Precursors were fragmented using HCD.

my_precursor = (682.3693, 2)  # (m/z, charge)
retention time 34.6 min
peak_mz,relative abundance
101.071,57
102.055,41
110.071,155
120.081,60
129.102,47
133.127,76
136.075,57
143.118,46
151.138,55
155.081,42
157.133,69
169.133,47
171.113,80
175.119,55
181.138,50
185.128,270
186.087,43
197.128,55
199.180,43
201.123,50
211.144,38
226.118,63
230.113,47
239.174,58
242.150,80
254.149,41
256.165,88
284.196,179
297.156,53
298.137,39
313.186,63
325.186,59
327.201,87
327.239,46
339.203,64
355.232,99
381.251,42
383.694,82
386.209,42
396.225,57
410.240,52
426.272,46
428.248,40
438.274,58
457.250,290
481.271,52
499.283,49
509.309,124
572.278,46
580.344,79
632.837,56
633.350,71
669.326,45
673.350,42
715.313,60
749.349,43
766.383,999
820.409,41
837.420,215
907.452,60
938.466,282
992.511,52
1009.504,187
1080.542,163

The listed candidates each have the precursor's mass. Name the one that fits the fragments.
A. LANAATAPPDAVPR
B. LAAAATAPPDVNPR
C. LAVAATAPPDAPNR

Choose C, LAVAATAPPDAPNR. How many b and y ions does each candidate match? 2 for A, 6 for B and 15 for C.

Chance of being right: 99%
Assignments: {"175.119": "y(1)", "386.209": "y(3)", "457.250": "y(4)", "572.278": "y(5)", "669.326": "y(6)", "766.383": "y(7)", "383.694": "y(7)++", "837.420": "y(8)", "938.466": "y(9)", "1009.504": "y(10)", "1080.542": "y(11)", "185.128": "b(2)", "284.196": "b(3)", "355.232": "b(4)", "426.272": "b(5)", "749.349": "y(7)-NH3", "509.309": "b(6)-H2O", "580.344": "b(7)-H2O", "157.133": "a(2)", "327.239": "a(4)", "143.118": "internal AV-CO", "171.113": "internal AV", "242.150": "internal AVA", "313.186": "internal AVAA"}